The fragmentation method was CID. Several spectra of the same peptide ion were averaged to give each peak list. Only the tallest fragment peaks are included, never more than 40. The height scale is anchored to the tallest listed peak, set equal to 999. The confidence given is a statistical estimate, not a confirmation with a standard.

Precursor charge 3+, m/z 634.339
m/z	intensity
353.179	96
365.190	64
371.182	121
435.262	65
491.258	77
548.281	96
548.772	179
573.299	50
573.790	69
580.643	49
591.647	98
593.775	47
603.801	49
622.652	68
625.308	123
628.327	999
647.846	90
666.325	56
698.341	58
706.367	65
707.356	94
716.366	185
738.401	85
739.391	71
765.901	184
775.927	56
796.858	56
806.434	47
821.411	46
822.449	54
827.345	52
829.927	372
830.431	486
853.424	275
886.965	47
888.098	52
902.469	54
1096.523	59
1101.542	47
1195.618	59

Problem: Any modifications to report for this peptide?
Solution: No, there is none to report.

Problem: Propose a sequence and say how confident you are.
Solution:
  EIQVHVVDKDLYESVK	0.99

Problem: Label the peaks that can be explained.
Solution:
mz,ion
625.31,y5
738.40,y6
853.42,y7
491.26,y8++
1096.52,y9
548.77,y9++
1195.62,y10
647.85,y11++
716.37,y12++
765.90,y13++
829.93,y14++
371.18,b3
706.37,b6
707.36,y12-H2O++
821.41,y14-NH3++
353.18,b3-H2O
902.47,b8-H2O
573.30,b10-H2O++
573.79,b10-NH3++
628.33,parent-H2O+++
365.19,internal-QVH
435.26,internal-VHVV
830.43,y14++ M+1